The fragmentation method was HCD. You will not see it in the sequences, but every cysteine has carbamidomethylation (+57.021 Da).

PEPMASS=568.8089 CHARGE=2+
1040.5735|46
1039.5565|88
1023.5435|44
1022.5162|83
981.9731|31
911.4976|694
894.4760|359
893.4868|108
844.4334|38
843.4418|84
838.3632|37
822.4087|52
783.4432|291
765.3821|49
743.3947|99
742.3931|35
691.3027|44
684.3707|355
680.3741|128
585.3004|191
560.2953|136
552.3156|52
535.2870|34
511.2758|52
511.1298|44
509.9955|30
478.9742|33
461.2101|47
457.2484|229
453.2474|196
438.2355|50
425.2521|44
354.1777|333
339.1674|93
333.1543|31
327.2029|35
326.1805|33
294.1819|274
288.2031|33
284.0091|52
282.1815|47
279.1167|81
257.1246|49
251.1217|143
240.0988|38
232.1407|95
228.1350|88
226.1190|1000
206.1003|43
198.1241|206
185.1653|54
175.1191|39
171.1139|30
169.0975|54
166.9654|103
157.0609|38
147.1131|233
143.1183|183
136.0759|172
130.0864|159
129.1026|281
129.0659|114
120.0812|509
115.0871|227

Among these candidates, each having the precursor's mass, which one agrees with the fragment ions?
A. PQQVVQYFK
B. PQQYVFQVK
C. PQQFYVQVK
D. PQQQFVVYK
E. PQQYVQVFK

It is A, PQQVVQYFK.

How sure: near certain
Interpreted peaks:
- 120.0812: immonium F
- 129.1026: y1-H2O
- 130.0864: y1-NH3
- 136.0759: immonium Y
- 147.1131: y1
- 198.1241: a2
- 226.1190: b2
- 228.1350: int QV
- 257.1246: int QQ
- 294.1819: y2
- 326.1805: a3
- 327.2029: int QVV
- 354.1777: b3
- 425.2521: a4
- 453.2474: b4
- 457.2484: y3
- 535.2870: b5-NH3
- 552.3156: b5
- 560.2953: p-NH3^2
- 585.3004: y4
- 680.3741: b6
- 684.3707: y5
- 783.4432: y6
- 843.4418: b7
- 894.4760: y7-NH3
- 911.4976: y7
- 1039.5565: y8